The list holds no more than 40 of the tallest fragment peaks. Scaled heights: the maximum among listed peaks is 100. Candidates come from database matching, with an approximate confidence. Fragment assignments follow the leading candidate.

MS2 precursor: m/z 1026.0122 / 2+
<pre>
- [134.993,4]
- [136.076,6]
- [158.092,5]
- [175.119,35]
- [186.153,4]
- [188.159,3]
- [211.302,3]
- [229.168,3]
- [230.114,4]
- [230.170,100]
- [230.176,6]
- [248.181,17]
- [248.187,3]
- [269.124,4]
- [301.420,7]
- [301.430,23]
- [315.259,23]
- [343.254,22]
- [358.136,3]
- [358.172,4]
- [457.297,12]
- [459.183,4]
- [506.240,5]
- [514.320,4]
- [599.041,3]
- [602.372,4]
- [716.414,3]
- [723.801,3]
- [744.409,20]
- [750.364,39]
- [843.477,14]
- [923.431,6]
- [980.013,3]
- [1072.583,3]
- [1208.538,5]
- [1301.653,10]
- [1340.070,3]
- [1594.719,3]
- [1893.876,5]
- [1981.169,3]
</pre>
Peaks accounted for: 175.12 = y1 +R | 506.24 = y4 +MAE | 750.36 = y6 +MI | 1208.54 = y10 | 1594.72 = y14 | 343.25 = b1 +(+229.16)-I | 457.30 = b2 +N | 514.32 = b3 +G | 744.41 = b5 +TE | 843.48 = b6 +V | 1072.58 = b8 +TQ | 1301.65 = b10 +ND | 158.09 = y1-NH3 | 358.17 = y3-NH3 | 315.26 = a1 | 716.41 = a5 | 230.11 = internal TQ | 358.14 = internal QND | 459.18 = internal TQND | 230.17 = whole tag
Suggested sequence: (+229.16)-INGTEVTQNDMIMAER
Estimated probability: 0.99
Modified residues: a TMT 6/10/11-plex tag on the N-terminus; Elemental formula: C81[13C]4H144N23[15N]O30S2; Mass error: +3.5 ppm; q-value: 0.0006; Protein: Leucine-rich repeat-containing protein 49 (Lrrc49, Q91YK0); Residues: 527-542; Protein's organism: Mus musculus; Precursor neutral mass: 2050.010 Da

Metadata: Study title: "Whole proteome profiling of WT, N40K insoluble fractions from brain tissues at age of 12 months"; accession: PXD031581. The sample is from Mus musculus. Digestion protease: trypsin. Fragmentation: HCD; instrument: Q Exactive HF.